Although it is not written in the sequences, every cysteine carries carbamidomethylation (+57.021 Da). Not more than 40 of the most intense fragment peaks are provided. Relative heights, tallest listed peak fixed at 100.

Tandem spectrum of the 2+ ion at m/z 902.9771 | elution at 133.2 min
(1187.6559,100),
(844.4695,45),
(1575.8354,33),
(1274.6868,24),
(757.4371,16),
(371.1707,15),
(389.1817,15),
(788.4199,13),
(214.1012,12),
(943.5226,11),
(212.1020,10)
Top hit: QTPGFSPFVSPSLWVR (probable, 90%)
Elemental formula: C86H125N21O22 | Mass error: +4.9 ppm | Precursor neutral mass: 1803.940 Da | Order taken from the database: Q1-T2, P3-F5, P7-V9, P11-R16
Explained peaks: [(212.1020, "b2-H2O"), (389.1817, "internal PGFS"), (757.4371, "y6"), (788.4199, "y14^2"), (844.4695, "y7"), (1187.6559, "y10"), (1274.6868, "y11"), (1575.8354, "y14")]

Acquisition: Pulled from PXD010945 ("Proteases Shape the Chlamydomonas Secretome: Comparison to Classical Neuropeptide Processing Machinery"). Origin (species): Chlamydomonas reinhardtii. Sample conditions: material: soluble secretome of mating gametes; extract: SDS-PAGE gel slice, tryptic digest. The enzyme used for digestion was trypsin. Acquisition was done on Orbitrap Fusion.